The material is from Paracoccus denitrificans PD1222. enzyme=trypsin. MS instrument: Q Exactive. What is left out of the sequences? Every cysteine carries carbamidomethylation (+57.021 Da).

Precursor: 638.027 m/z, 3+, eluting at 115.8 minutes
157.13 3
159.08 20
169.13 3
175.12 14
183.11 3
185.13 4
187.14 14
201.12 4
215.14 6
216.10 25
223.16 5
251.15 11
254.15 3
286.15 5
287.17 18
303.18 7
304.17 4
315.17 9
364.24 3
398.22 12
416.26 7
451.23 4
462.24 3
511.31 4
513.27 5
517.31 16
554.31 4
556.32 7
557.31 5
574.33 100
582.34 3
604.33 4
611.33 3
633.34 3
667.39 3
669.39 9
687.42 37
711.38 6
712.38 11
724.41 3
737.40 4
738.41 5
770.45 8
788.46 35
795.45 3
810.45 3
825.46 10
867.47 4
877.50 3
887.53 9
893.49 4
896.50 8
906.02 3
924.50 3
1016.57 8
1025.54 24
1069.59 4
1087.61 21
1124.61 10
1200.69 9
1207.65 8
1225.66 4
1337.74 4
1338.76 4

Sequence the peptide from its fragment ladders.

With a charge of 3+, the precursor at m/z 638.027 amounts to 1911.059 Da as a neutral molecule.

y ladder from the C-terminus, baseline water + proton = 19.018:
y1 175.12: +156.10 = R
y2 303.18: +128.06 = Q
y3 416.26: +113.08 = L/I
y4 517.31: +101.05 = T
y5 574.33: +57.02 = G
y6 687.42: +113.09 = L/I
y7 788.46: +101.04 = T
y8 887.53: +99.07 = V
y9 1016.57: +129.04 = E
y10 1087.61: +71.04 = A
y11 1200.69: +113.08 = L/I
y12 1337.74: +137.05 = H
Gap from the last y ion to MH+: 574.33 = a gap, left open

b series, read from the N-terminus, beginning at a proton (1.007):
b2 159.08: +158.07 = a mass that would fit A + S, or G + T
b3 216.10: +57.02 = G
b4 315.17: +99.07 = V
b5 462.24: +147.07 = F
b7 712.38: +250.14 = a mass that would fit H + L/I
b8 825.46: +113.08 = L/I
b9 896.50: +71.04 = A
b10 1025.54: +129.04 = E
b11 1124.61: +99.07 = V
b12 1225.66: +101.05 = T
b13 1338.76: +113.10 = L/I

Given the precursor mass, the b ion at 462.24 and the y ion at 1337.74 break bonds that are 113.09 apart: L/I

From these steps alone: {158.07}GVFLHLAEVTLGTLQR. Any L could be I.

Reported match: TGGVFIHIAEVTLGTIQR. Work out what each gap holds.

TG weighs 158.069, for the gap of 158.07.
The peptide's calculated mass is 1911.058 Da.

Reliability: confident, 99%
Peaks accounted for:
157.13	IA-CO internal
159.08	b2
175.12	y1
183.11	VT-H2O internal
185.13	IA internal
187.14	TL-CO internal
201.12	VT internal
215.14	TL internal
216.10	b3
223.16	IH-CO internal
251.15	IH internal
286.15	y2-NH3
287.17	a4
303.18	y2
304.17	GVF internal
315.17	b4
364.24	IHI internal
398.22	FIH internal
416.26	y3
451.23	HIAE internal
462.24	b5
511.31	FIHI internal
513.27	b10++
517.31	y4
556.32	y5-H2O
557.31	b6-H2O
574.33	y5
604.33	b12-H2O++
687.42	y6
712.38	b7
770.45	y7-H2O
788.46	y7
825.46	b8
877.50	y16++
887.53	y8
896.50	b9
906.02	y17++
1016.57	y9
1025.54	b10
1069.59	y10-H2O
1087.61	y10
1124.61	b11
1200.69	y11
1207.65	b12-H2O
1225.66	b12
1337.74	y12
1338.76	b13